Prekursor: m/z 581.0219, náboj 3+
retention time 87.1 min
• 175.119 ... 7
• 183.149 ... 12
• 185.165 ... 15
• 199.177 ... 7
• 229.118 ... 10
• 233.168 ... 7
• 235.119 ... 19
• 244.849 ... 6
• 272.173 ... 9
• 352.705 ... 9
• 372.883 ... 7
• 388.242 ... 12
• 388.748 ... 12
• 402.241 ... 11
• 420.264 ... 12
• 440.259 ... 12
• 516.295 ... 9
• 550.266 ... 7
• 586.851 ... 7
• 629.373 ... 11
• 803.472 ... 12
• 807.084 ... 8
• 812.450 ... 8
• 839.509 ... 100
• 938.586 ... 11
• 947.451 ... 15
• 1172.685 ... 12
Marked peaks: y1 at 175.119; y5 at 629.373; y7 at 839.509; y7 2+ at 420.264; y8 at 938.586; y10 at 1172.685; y10 2+ at 586.851; b7 at 803.472; b7 2+ at 402.241; internal EV at 229.118; internal PH at 235.119
Call: VKEVLPHVPLNVIQR
How sure: probable
Modifications: none
Chemical formula: C80H137N23O20
Error: +1.6 ppm
Explained intensity: 58%
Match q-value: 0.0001
Residues the ladder does not order: V1-L5, P6-H7, P9-L10, N11-Q14

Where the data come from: The sample material stems from Mus musculus. Digestion protease: trypsin. The fragmentation method was HCD, and the measurements were made on Orbitrap Exploris 480.